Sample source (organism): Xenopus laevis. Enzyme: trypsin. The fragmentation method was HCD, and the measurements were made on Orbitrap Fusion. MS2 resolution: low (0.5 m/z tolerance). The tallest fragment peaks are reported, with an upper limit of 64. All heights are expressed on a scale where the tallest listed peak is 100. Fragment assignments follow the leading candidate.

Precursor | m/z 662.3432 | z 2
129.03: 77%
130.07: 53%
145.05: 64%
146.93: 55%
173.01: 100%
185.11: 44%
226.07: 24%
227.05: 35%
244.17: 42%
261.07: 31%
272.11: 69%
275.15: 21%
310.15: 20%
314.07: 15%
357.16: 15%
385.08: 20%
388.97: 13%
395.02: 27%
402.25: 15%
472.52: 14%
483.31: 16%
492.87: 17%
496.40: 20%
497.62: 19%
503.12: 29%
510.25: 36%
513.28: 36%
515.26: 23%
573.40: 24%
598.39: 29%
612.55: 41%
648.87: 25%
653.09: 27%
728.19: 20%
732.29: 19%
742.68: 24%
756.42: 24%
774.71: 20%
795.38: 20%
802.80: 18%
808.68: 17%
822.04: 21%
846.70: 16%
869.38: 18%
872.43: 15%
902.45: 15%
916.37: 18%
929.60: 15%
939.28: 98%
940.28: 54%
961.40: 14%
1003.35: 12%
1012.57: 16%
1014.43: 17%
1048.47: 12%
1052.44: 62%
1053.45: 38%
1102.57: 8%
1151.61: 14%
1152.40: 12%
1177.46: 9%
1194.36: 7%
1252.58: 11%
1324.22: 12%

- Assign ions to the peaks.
  y1-H2O (129.03), a2 (145.05), y1 (146.93), b2 (173.01), a3 (244.17), b3 (272.11), y2 (310.15), a4 (357.16), b4 (385.08), y4 (510.25), p-H2O++ (653.09), y8 (939.28), y8 isotope (940.28), b10 (1014.43), y9 (1052.44), y9 isotope (1053.45), y10 (1151.61), b11 (1177.46)

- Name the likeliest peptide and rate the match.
  #1 TAVLAENDTVYK (secure)

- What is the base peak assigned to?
  For m/z 173.01, the assignment is b2: the first 2 residues (TA), charge 1+.

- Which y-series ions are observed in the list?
  y1, y2, y4, y8, y9 and y10.

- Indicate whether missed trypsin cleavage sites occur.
  None present.